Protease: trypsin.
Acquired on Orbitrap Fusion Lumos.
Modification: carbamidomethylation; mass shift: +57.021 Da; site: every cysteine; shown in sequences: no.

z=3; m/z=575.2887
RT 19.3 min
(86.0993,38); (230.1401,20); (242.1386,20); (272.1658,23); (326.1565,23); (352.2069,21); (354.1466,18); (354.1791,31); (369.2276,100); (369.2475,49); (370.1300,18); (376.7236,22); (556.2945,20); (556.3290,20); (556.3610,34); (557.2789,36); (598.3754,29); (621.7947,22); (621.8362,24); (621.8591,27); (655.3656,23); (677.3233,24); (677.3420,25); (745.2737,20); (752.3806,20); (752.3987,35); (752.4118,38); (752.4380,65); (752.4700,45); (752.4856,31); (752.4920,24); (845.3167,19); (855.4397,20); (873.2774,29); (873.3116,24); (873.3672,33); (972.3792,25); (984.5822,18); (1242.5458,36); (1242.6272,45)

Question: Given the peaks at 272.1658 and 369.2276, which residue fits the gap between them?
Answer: That is a gap of 97.0618, so it matches proline (P) (residue mass 97.0528).

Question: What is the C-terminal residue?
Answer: Arginine, i.e. R.

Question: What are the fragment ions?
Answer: 272.1658 y2 | 369.2276 y3 | 598.3754 y5 | 855.4397 y7 | 557.2789 y9²⁺ | 1242.6272 y10 | 621.7947 y10²⁺ | 354.1791 b3 | 352.2069 y3-NH3 | 677.3233 y11-NH3²⁺ | 86.0993 imm(L/I)

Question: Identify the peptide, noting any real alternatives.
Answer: (pyro)-QELQEEEEQTKPPR - very high, 99%

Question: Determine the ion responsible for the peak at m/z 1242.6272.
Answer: Assignment for m/z 1242.6272: y10, i.e. the last 10 residues (EEEEQTKPPR), charge 1+.

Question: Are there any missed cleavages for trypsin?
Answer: Zero.

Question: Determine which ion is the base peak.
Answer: The peak at m/z 369.2276 is the ion y3, which here means the last 3 residues (PPR), charge 1+.

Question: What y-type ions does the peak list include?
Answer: y2, y3, y5, y7, y9 and y10.